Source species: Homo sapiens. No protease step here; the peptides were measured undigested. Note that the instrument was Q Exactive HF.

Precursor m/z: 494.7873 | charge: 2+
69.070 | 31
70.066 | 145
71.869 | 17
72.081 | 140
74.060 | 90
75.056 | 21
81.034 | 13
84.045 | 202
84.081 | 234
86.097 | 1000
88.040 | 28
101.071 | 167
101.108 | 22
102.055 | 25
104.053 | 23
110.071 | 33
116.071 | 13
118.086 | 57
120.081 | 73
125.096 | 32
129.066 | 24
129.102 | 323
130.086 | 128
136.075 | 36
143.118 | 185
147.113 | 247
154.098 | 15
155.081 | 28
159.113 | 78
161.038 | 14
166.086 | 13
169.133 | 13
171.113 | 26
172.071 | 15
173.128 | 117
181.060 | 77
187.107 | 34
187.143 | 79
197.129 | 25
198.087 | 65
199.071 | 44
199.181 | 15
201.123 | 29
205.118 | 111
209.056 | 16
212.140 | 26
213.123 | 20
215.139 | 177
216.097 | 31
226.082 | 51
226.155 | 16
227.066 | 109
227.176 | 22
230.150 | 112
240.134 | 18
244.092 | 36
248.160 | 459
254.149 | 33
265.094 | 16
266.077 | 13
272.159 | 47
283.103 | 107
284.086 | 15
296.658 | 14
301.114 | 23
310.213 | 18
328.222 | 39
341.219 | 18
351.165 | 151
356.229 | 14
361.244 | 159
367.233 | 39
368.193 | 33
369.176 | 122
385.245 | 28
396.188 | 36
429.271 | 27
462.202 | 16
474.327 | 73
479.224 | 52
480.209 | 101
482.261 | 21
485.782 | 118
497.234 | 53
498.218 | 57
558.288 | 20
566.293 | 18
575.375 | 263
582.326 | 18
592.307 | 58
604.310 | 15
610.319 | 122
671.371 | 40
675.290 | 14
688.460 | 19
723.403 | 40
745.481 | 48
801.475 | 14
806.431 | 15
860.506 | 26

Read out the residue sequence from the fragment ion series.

The precursor at m/z 494.7873, charge 2+, has a neutral mass of 987.560 Da.

y series, C-terminal residue first, counted from water plus a proton (19.018):
y1 147.113: +128.095 = K
y2 248.160: +101.047 = T
y3 361.244: +113.084 = L/I
y4 474.327: +113.083 = L/I
y5 575.375: +101.048 = T
y6 688.460: +113.085 = L/I
y7 745.481: +57.021 = G
y8 860.506: +115.025 = D
Last y ion to MH+: 128.06 = Q

Take a proton (1.007) as the start and read the b series from the N-terminus:
b2 244.092: +243.085 = a gap that may be D + Q, or E + N, or G + W (this step gives no order)
b3 301.114: +57.022 = G

Result: QDGITLITK, 987.560 Da (calculated). Caveat: nothing in these steps tells L from I.

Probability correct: 99%
Matched peaks: 74.060 = immonium T; 84.045 = immonium Q-NH3; 84.081 = immonium K-NH3; 86.097 = immonium L/I; 88.040 = immonium D; 101.071 = a1; 101.108 = immonium K; 129.102 = y1-H2O; 130.086 = y1-NH3; 143.118 = internal-GI-CO; 147.113 = y1; 171.113 = internal-GI; 187.143 = internal-IT-CO; 197.129 = internal-IT-H2O; 199.181 = internal-LI-CO; 215.139 = internal-IT; 216.097 = a2; 226.082 = b2-H2O; 227.066 = b2-NH3; 227.176 = internal-LI; 230.150 = y2-H2O; 244.092 = b2; 248.160 = y2; 254.149 = internal-GIT-H2O; 272.159 = internal-GIT; 283.103 = b3-H2O; 284.086 = b3-NH3; 301.114 = b3; 310.213 = internal-ITL-H2O; 328.222 = internal-ITL; 361.244 = y3; 385.245 = internal-GITL; 396.188 = b4-H2O; 429.271 = internal-TLIT; 474.327 = y4; 485.782 = prec-H2O 2+; 497.234 = b5-H2O; 498.218 = b5-NH3; 575.375 = y5; 610.319 = b6-H2O; 688.460 = y6; 723.403 = b7-H2O; 745.481 = y7; 860.506 = y8